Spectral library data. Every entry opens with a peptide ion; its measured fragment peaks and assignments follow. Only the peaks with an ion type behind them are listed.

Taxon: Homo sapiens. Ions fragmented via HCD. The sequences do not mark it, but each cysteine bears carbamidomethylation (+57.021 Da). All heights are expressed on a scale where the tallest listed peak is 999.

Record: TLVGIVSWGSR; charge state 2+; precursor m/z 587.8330
175.119[23] y1
187.144[905] a2
215.139[646] b2
270.179[114] internal LVG
314.207[35] b3
319.174[36] y3
371.227[97] b4
484.309[59] b5
505.247[62] y4
592.282[367] y5
691.350[624] y6
804.434[116] y7
861.455[999] y8
960.526[786] y9
Estimated probability: 99%

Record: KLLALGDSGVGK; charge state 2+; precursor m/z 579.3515
129.103[999] y1-H2O
130.087[71] y1-NH3
147.113[151] y1
204.136[243] y2
224.177[43] b2-H2O
225.161[47] b2-NH3
242.188[140] b2
337.261[38] b3-H2O
355.272[63] b3
360.226[47] y4
426.308[46] b4
447.259[327] y5
511.401[47] a5
539.395[162] b5
570.350[53] precursor-H2O(2+)
570.840[58] precursor-NH3(2+)
601.297[48] y7-H2O
619.306[468] y7
732.392[436] y8
803.425[539] y9
916.512[809] y10
1029.597[275] y11
Estimated probability: 99%